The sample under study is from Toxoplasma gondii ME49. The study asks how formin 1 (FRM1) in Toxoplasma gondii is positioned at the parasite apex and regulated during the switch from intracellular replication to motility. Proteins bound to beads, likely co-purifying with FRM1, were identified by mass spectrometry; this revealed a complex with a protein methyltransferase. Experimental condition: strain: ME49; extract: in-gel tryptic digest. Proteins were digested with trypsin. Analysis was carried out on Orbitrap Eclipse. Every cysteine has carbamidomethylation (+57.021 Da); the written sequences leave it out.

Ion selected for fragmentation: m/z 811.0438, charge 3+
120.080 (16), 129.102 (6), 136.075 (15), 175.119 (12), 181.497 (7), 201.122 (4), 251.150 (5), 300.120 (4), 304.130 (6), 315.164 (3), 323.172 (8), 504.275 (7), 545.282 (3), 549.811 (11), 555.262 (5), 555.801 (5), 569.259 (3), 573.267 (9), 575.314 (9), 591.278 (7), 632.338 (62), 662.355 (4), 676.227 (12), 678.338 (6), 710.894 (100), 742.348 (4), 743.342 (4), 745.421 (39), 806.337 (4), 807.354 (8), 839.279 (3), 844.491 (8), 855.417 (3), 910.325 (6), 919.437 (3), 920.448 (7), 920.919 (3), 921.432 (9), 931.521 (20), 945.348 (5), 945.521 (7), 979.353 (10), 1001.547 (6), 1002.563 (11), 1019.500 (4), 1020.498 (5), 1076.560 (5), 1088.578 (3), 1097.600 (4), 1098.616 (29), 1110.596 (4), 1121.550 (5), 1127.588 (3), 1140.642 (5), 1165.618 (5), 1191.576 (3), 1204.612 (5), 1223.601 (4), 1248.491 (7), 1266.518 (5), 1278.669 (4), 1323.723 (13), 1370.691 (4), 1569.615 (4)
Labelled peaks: 120.08 [Imm-F], 136.08 [Imm-Y], 175.12 [y1], 300.12 [int(PSD)], 304.13 [b3-H2O], 504.28 [y4], 569.26 [int(PTAPSD)], 573.27 [b6-H2O], 575.31 [y5], 591.28 [b6], 632.34 [y6], 676.23 [int(PSDTCD)], 745.42 [y7], 844.49 [y8], 920.92 [y17^2], 931.52 [y9], 1002.56 [y10], 1165.62 [y11], 1248.49 [b12-H2O], 1569.62 [b15-H2O]
Call: SSFPTAPSDTCDYASVLGATLDR
Certainty: 90%
Next best: none
Elemental formula: C103H159N27O39S
Calculated monoisotopic mass: 2430.1009 Da
Precursor mass error: +3.6 ppm
Matched intensity: 43%
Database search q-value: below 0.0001
Precursor neutral mass: 2430.110 Da
Residues whose order the peaks leave open: S1-A6, P7-D12, T20-D22